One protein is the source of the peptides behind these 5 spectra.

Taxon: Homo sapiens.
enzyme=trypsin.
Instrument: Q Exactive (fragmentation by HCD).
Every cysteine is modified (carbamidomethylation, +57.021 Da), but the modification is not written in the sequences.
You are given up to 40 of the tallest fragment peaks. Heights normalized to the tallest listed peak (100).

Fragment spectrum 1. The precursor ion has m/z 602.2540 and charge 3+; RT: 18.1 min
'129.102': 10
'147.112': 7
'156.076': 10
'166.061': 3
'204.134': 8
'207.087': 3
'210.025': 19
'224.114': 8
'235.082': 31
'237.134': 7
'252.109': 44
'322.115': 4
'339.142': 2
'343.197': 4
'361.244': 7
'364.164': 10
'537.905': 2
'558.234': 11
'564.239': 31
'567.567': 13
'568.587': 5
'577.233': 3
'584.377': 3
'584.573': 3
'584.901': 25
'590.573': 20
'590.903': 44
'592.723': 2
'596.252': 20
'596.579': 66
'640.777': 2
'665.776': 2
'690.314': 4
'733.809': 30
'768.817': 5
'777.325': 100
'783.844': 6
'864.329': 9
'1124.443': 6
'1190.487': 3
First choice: NHSGERPYPCNECGK (0.99)
Annotation:
'129.102': 10 (y1-18)
'147.112': 7 (y1)
'156.076': 10 (?)
'166.061': 3 (?)
'204.134': 8 (y2)
'207.087': 3 (?)
'210.025': 19 (?)
'224.114': 8 (a2)
'235.082': 31 (b2-17)
'237.134': 7 (?)
'252.109': 44 (b2)
'322.115': 4 (b3-17)
'339.142': 2 (b3)
'343.197': 4 (?)
'361.244': 7 (?)
'364.164': 10 (y3)
'537.905': 2 (?)
'558.234': 11 (?)
'564.239': 31 (y14^3+)
'567.567': 13 (?)
'568.587': 5 (?)
'577.233': 3 (?)
'584.377': 3 (?)
'584.573': 3 (?)
'584.901': 25 (?)
'590.573': 20 (?)
'590.903': 44 (?)
'592.723': 2 (?)
'596.252': 20 (precursor-18^3+)
'596.579': 66 (precursor-17^3+)
'640.777': 2 (y10^2+)
'665.776': 2 (?)
'690.314': 4 (?)
'733.809': 30 (y12^2+)
'768.817': 5 (y13-17^2+)
'777.325': 100 (y13^2+)
'783.844': 6 (?)
'864.329': 9 (y7)
'1124.443': 6 (y9)
'1190.487': 3 (?)

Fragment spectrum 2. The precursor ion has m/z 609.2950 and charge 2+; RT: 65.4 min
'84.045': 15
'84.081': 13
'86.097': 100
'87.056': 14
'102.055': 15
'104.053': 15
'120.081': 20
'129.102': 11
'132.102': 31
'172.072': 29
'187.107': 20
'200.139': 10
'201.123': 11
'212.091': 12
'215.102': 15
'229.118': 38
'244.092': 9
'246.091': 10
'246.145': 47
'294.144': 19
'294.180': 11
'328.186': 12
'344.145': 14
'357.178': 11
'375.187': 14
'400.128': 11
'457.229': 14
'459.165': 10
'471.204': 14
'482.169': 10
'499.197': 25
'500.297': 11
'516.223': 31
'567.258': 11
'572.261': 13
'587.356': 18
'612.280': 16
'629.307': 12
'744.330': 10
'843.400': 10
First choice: GNMNVLDVENL (0.99)
Annotation:
'84.045': 15 (imm. E-18)
'84.081': 13 (?)
'86.097': 100 (imm. L/I)
'87.056': 14 (imm. N)
'102.055': 15 (imm. E)
'104.053': 15 (imm. M)
'120.081': 20 (?)
'129.102': 11 (?)
'132.102': 31 (y1)
'172.072': 29 (b2)
'187.107': 20 (internal DV-28)
'200.139': 10 (?)
'201.123': 11 (?)
'212.091': 12 (?)
'215.102': 15 (internal DV)
'229.118': 38 (y2-17)
'244.092': 9 (internal EN)
'246.091': 10 (internal NM)
'246.145': 47 (y2)
'294.144': 19 (?)
'294.180': 11 (?)
'328.186': 12 (internal VLD)
'344.145': 14 (internal DVE)
'357.178': 11 (y3-18)
'375.187': 14 (y3)
'400.128': 11 (b4-17)
'457.229': 14 (y4-17)
'459.165': 10 (?)
'471.204': 14 (?)
'482.169': 10 (?)
'499.197': 25 (b5-17)
'500.297': 11 (?)
'516.223': 31 (b5)
'567.258': 11 (?)
'572.261': 13 (y5-17)
'587.356': 18 (?)
'612.280': 16 (b6-17)
'629.307': 12 (b6)
'744.330': 10 (b7)
'843.400': 10 (b8)

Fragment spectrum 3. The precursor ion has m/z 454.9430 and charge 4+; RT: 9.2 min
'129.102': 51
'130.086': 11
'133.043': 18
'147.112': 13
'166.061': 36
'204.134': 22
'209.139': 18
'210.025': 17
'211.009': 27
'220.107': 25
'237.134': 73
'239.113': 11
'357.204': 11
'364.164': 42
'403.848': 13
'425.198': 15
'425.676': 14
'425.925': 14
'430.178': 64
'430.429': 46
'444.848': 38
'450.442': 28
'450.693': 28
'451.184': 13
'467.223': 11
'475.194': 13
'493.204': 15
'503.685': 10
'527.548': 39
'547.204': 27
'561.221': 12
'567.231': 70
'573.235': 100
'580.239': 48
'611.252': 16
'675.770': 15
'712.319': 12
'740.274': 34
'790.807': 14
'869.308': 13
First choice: VHTEEKSHECSECGK (0.99)
Annotation:
'129.102': 51 (y1-18)
'130.086': 11 (y1-17)
'133.043': 18 (imm. C(cam))
'147.112': 13 (y1)
'166.061': 36 (?)
'204.134': 22 (y2)
'209.139': 18 (a2)
'210.025': 17 (?)
'211.009': 27 (?)
'220.107': 25 (?)
'237.134': 73 (b2)
'239.113': 11 (internal HT)
'357.204': 11 (?)
'364.164': 42 (y3)
'403.848': 13 (?)
'425.198': 15 (?)
'425.676': 14 (?)
'425.925': 14 (?)
'430.178': 64 (y14^4+)
'430.429': 46 (y14^4+ iso1)
'444.848': 38 (?)
'450.442': 28 (precursor-18^4+)
'450.693': 28 (precursor-17^4+)
'451.184': 13 (?)
'467.223': 11 (b4)
'475.194': 13 (y4-18)
'493.204': 15 (y4)
'503.685': 10 (y8^2+)
'527.548': 39 (y13^3+)
'547.204': 27 (y9^2+)
'561.221': 12 (?)
'567.231': 70 (?)
'573.235': 100 (y14^3+)
'580.239': 48 (y5)
'611.252': 16 (y10^2+)
'675.770': 15 (y11^2+)
'712.319': 12 (?)
'740.274': 34 (y6)
'790.807': 14 (y13^2+)
'869.308': 13 (y7)

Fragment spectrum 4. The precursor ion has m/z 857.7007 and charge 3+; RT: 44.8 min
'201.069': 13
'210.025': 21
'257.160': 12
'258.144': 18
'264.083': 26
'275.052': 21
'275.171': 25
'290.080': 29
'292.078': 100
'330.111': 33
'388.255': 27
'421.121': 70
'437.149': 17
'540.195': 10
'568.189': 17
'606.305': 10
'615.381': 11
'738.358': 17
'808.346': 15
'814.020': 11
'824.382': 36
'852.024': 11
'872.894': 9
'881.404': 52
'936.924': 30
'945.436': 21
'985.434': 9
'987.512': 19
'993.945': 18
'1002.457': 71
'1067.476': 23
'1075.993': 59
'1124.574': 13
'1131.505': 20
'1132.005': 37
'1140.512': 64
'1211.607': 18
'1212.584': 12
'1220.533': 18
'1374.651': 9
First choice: MCEFNQNGDTYSHNEENILQK (0.99)
Annotation:
'201.069': 13 (?)
'210.025': 21 (?)
'257.160': 12 (y2-18)
'258.144': 18 (y2-17)
'264.083': 26 (a2)
'275.052': 21 (?)
'275.171': 25 (y2)
'290.080': 29 (internal CE)
'292.078': 100 (b2)
'330.111': 33 (?)
'388.255': 27 (y3)
'421.121': 70 (b3)
'437.149': 17 (internal CEF)
'540.195': 10 (a4)
'568.189': 17 (b4)
'606.305': 10 (y10^2+)
'615.381': 11 (y5)
'738.358': 17 (y12^2+)
'808.346': 15 (?)
'814.020': 11 (y20^3+)
'824.382': 36 (y14^2+)
'852.024': 11 (precursor-17^3+)
'872.894': 9 (y15-17^2+)
'881.404': 52 (y15^2+)
'936.924': 30 (y16-17^2+)
'945.436': 21 (y16^2+)
'985.434': 9 (?)
'987.512': 19 (y8)
'993.945': 18 (y17-17^2+)
'1002.457': 71 (y17^2+)
'1067.476': 23 (y18-17^2+)
'1075.993': 59 (y18^2+)
'1124.574': 13 (y9)
'1131.505': 20 (y19-18^2+)
'1132.005': 37 (y19-17^2+)
'1140.512': 64 (y19^2+)
'1211.607': 18 (y10)
'1212.584': 12 (?)
'1220.533': 18 (y20^2+)
'1374.651': 9 (y11)

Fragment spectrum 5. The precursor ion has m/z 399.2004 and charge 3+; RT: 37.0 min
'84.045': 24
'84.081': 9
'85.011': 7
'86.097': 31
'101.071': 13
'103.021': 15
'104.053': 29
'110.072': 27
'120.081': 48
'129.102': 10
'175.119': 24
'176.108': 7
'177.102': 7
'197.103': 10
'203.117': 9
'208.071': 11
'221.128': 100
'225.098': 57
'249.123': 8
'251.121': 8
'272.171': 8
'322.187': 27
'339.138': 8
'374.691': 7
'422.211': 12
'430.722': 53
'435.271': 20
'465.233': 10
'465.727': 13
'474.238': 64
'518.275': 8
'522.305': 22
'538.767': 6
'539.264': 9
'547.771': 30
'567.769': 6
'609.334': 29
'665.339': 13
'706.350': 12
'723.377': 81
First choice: TFSHNSSLFR (0.99)
Annotation:
'84.045': 24 (?)
'84.081': 9 (?)
'85.011': 7 (?)
'86.097': 31 (imm. L/I)
'101.071': 13 (?)
'103.021': 15 (?)
'104.053': 29 (?)
'110.072': 27 (imm. H)
'120.081': 48 (imm. F)
'129.102': 10 (?)
'175.119': 24 (y1)
'176.108': 7 (?)
'177.102': 7 (?)
'197.103': 10 (internal SH-28)
'203.117': 9 (?)
'208.071': 11 (?)
'221.128': 100 (a2)
'225.098': 57 (internal SH)
'249.123': 8 (b2)
'251.121': 8 (?)
'272.171': 8 (?)
'322.187': 27 (y2)
'339.138': 8 (internal SHN)
'374.691': 7 (?)
'422.211': 12 (y7-17^2+)
'430.722': 53 (y7^2+)
'435.271': 20 (y3)
'465.233': 10 (y8-18^2+)
'465.727': 13 (y8-17^2+)
'474.238': 64 (y8^2+)
'518.275': 8 (?)
'522.305': 22 (y4)
'538.767': 6 (y9-18^2+)
'539.264': 9 (y9-17^2+)
'547.771': 30 (y9^2+)
'567.769': 6 (?)
'609.334': 29 (y5)
'665.339': 13 (?)
'706.350': 12 (y6-17)
'723.377': 81 (y6)

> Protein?
RB-associated KRAB zinc finger protein (RBAK, Q9NYW8).

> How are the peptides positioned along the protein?
MCEFNQNGDTYSHNEENILQK (177-197), NHSGERPYPCNECGK (366-380), VHTEEKSHECSECGK (478-492), TFSHNSSLFR (575-584), GNMNVLDVENL (704-714).

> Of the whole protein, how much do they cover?
72 of 714 residues covered (10%).